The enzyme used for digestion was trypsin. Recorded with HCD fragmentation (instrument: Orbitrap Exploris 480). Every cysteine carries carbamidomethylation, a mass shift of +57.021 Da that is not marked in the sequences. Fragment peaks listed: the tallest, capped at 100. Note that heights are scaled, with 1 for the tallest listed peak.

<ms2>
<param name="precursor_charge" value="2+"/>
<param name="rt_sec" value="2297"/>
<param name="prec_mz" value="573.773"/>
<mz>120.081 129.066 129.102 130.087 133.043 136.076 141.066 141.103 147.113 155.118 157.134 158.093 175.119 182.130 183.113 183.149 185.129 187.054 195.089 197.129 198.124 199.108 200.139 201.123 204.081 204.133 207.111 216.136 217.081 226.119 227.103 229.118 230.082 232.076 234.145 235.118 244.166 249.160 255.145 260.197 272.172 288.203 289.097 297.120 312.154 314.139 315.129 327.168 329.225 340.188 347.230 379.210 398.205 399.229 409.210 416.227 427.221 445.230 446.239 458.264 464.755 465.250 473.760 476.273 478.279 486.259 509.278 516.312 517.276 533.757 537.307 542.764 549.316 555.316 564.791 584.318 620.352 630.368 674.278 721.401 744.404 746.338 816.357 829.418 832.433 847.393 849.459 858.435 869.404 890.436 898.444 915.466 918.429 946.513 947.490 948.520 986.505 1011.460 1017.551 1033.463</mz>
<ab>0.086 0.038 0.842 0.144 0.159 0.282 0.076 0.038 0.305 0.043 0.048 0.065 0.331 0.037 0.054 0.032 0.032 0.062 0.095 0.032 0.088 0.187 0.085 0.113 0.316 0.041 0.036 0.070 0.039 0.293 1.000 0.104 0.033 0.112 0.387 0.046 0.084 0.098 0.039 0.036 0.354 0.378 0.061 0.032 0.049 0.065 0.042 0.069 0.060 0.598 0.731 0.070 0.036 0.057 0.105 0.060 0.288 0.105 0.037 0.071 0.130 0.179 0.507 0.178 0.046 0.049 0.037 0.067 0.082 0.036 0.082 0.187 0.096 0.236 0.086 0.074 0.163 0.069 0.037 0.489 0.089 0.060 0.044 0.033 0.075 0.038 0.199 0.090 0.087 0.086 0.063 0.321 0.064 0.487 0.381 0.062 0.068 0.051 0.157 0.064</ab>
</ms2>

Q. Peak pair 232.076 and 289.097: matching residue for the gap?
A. Gap 57.021: glycine (G), residue mass 57.021.

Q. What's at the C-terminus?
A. Residue: arginine (R).

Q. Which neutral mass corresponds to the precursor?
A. 1145.531 Da; that is (m/z − 1.00728) times 2.

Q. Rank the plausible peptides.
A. CAGNNLNDIR
Reliability: 0.99

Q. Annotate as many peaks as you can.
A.
133.043 → a_1+
158.093 → y_1-NH3+
175.119 → y_1+
204.081 → a_2+
232.076 → b_2+
288.203 → y_2+
289.097 → b_3+
517.276 → y_4+
744.404 → y_6+
898.444 → y_8-NH3+
915.466 → y_8+
986.505 → y_9+
Likely co-fragmented peptide: KAPQTAAVGFR, 2+, precursor 573.32. Ions: b_2+ 200.139, y_3+ 379.210, y_4+ 478.279, y_5+ 549.316, y_6+ 620.352, y_7+ 721.401, y_8+ 849.459, y_9+ 946.513, y_10+ 1017.551